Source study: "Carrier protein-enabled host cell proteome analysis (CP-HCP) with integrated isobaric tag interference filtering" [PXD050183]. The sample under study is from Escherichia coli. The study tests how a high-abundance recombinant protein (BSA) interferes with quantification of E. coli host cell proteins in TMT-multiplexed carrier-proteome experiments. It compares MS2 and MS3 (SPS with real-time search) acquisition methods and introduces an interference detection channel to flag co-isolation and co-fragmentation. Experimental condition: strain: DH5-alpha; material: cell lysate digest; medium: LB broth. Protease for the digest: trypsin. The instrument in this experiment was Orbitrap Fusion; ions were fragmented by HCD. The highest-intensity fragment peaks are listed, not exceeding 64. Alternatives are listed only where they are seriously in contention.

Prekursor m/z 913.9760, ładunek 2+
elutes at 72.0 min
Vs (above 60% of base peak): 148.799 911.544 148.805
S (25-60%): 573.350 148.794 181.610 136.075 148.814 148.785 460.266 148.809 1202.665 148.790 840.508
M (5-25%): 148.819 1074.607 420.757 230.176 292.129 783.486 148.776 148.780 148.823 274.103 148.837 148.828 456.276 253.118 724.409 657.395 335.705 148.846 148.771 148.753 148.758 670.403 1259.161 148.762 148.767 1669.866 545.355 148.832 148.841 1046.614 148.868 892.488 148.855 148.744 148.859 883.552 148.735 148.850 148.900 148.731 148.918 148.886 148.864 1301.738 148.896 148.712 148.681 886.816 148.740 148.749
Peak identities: 253.12 -> y2+ +YA; 460.27 -> b2+ +(+229.16)-TE; 573.35 -> b3+ +L; 670.40 -> b4+ +P; 783.49 -> b5+ +I; 840.51 -> b6+ +G; 911.54 -> b7+ +A; 1074.61 -> b8+ +Y; 1202.67 -> b9+ +Q; 1301.74 -> b10+ +V; 545.36 -> a3+; 883.55 -> a7+; 1046.61 -> a8+; 274.10 -> internal SGE; 292.13 -> internal GAY; 136.08 -> Y immonium
Possible identities:
- (+229.16)-TELPIGAYQVSGEYA (99%)
Mods: a TMT 6/10/11-plex tag on the N-terminus; Monoisotopic mass: 1825.9301 Da; Mass error: +4.0 ppm; Intensity explained: 33%; Cleavages seen: 10 of 14; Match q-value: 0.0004; Protein match: Delta-aminolevulinic acid dehydratase (hemB, P0ACB2); Species: Escherichia coli; Termini: one end was not made by the enzyme